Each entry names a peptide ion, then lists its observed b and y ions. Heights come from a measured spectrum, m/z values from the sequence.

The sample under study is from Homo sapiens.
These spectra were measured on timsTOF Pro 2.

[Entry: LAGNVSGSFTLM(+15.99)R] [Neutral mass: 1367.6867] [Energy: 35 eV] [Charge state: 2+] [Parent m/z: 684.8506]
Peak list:
* (356.193,100) = b4
* (536.286,66) = y4
* (770.387,67) = y6
* (827.408,72) = y7
* (934.463,64) = b10
* (1013.508,64) = y9
* (1047.547,66) = b11
* (1194.582,41) = b12
END

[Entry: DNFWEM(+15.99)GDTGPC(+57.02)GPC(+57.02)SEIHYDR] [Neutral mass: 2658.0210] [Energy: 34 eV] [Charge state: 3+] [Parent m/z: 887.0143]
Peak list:
* (377.146,31) = b3
* (453.209,18) = y3
* (460.217,100) = y7(2+)
* (563.225,50) = b4
* (588.759,45) = y9(2+)
* (590.268,22) = y4
* (692.267,24) = b5
* (703.352,27) = y5
* (745.811,36) = y12(2+)
* (774.322,41) = y13(2+)
* (824.846,38) = y14(2+)
* (839.303,3) = b6
* (882.359,7) = y15(2+)
* (910.870,29) = y16(2+)
* (919.427,25) = y7
* (984.388,32) = y17(2+)
* (1011.351,15) = b8
* (1048.909,62) = y18(2+)
* (1079.458,17) = y8
* (1141.949,27) = y19(2+)
* (1176.510,22) = y9
* (1215.483,39) = y20(2+)
* (1233.532,29) = y10
* (1242.962,30) = b21(2+)
* (1483.525,12) = b13
* (1490.615,15) = y12
END

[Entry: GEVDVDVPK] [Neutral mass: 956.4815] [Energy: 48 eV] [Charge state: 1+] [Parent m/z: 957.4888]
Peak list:
* (244.166,68) = y2
* (401.167,88) = b4
* (458.261,51) = y4
* (500.235,100) = b5
* (615.262,94) = b6
* (714.330,86) = b7
* (771.425,56) = y7
END

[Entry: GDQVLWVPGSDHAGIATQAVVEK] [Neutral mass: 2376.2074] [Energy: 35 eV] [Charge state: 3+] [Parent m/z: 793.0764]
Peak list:
* (400.183,91) = b4
* (513.267,85) = b5
* (713.370,100) = y14(2+)
* (790.407,31) = y16(2+)
* (798.414,68) = b7
* (839.942,69) = y17(2+)
* (932.981,70) = y18(2+)
* (1223.674,37) = y12
END

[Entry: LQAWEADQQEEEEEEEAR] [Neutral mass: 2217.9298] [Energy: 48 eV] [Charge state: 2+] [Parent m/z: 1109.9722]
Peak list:
* (313.187,99) = b3
* (375.199,53) = y3
* (499.266,56) = b4
* (504.241,100) = y4
* (628.309,31) = b5
* (699.346,80) = b6
* (762.326,45) = y6
* (891.369,24) = y7
* (942.432,10) = b8
* (1020.412,74) = y8
* (1070.490,26) = b9
* (1199.533,34) = b10
* (1405.571,41) = y11
* (1591.635,49) = y13
END

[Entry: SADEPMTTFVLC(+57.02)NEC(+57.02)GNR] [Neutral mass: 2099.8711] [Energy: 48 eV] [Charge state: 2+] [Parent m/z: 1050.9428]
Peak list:
* (274.103,56) = b3
* (346.183,60) = y3
* (403.146,87) = b4
* (500.199,98) = b5
* (506.214,93) = y4
* (631.239,96) = b6
* (635.257,84) = y5
* (732.287,84) = b7
* (749.299,43) = y6
* (833.335,61) = b8
* (909.330,100) = y7
* (980.403,76) = b9
* (1022.414,64) = y8
* (1079.471,37) = b10
* (1121.483,62) = y9
* (1192.555,31) = b11
* (1268.551,65) = y10
* (1369.599,53) = y11
* (1470.646,44) = y12
* (1698.740,57) = y14
END

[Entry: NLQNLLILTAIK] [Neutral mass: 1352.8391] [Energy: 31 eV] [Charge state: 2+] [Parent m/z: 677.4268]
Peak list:
* (228.134,22) = b2
* (331.234,21) = y3
* (356.193,34) = b3
* (432.282,42) = y4
* (470.236,40) = b4
* (545.366,21) = y5
* (583.320,26) = b5
* (658.450,50) = y6
* (696.404,21) = b6
* (771.534,100) = y7
* (809.488,25) = b7
* (884.618,34) = y8
* (922.572,20) = b8
* (998.661,40) = y9
* (1023.620,5) = b9
* (1094.657,16) = b10
* (1126.719,70) = y10
* (1207.741,19) = b11
* (1239.803,17) = y11
END

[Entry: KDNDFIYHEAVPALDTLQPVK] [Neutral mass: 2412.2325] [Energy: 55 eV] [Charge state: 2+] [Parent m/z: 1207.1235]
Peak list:
* (584.377,68) = y5
* (800.451,100) = y7
* (913.535,76) = y8
* (1081.625,49) = y10
* (1162.516,73) = b9
* (1180.694,79) = y11
* (1233.553,34) = b10
* (1251.731,60) = y12
* (1332.622,79) = b11
END

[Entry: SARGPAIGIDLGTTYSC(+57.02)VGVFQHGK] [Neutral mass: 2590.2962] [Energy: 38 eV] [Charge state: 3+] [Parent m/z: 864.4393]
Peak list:
* (204.134,7) = y2
* (341.193,11) = y3
* (436.243,8) = y8(2+)
* (469.252,13) = y4
* (516.258,11) = y9(2+)
* (526.298,4) = b11(2+)
* (559.774,10) = y10(2+)
* (616.320,26) = y5
* (653.373,3) = b7
* (691.830,13) = y12(2+)
* (715.389,8) = y6
* (742.354,12) = y13(2+)
* (770.864,20) = y14(2+)
* (772.410,21) = y7
* (827.406,12) = y15(2+)
* (871.478,4) = y8
* (884.920,8) = y16(2+)
* (938.965,3) = b19(2+)
* (941.462,19) = y17(2+)
* (969.973,100) = y18(2+)
* (1026.515,44) = y19(2+)
* (1031.509,6) = y9
* (1062.033,23) = y20(2+)
* (1108.611,1) = b12
* (1118.541,12) = y10
* (1126.062,11) = b22(2+)
* (1139.070,4) = y22(2+)
* (1281.604,6) = y11
* (1382.652,3) = y12
* (1483.700,11) = y13
* (1540.721,4) = y14
* (1653.805,7) = y15
END

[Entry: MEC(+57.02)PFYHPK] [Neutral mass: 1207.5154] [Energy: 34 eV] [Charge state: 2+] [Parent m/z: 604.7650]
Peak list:
* (244.166,26) = y2
* (381.224,19) = y3
* (421.121,35) = b3
* (544.288,28) = y4
* (665.242,35) = b5
* (691.356,25) = y5
* (788.409,100) = y6
* (948.440,66) = y7
* (965.364,15) = b7
* (1077.482,12) = y8
END

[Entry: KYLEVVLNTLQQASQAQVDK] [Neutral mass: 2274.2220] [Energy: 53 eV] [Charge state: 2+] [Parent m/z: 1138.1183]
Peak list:
* (489.267,65) = y4
* (560.304,26) = y5
* (633.361,100) = b5
* (688.362,45) = y6
* (732.429,23) = b6
* (775.394,54) = y7
* (845.513,76) = b7
* (846.432,64) = y8
* (974.490,62) = y9
* (1301.746,46) = b11
* (1316.680,31) = y12
* (1430.723,27) = y13
END

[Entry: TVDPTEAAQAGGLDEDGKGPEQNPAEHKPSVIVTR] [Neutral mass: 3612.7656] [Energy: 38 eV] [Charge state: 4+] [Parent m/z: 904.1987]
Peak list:
* (514.251,58) = b5
* (518.817,54) = y9(2+)
* (643.293,58) = b6
* (714.330,49) = b7
* (771.472,100) = y7
* (929.992,45) = y17(2+)
* (1165.669,20) = y10
* (1202.099,66) = y22(2+)
* (1315.662,43) = y25(2+)
END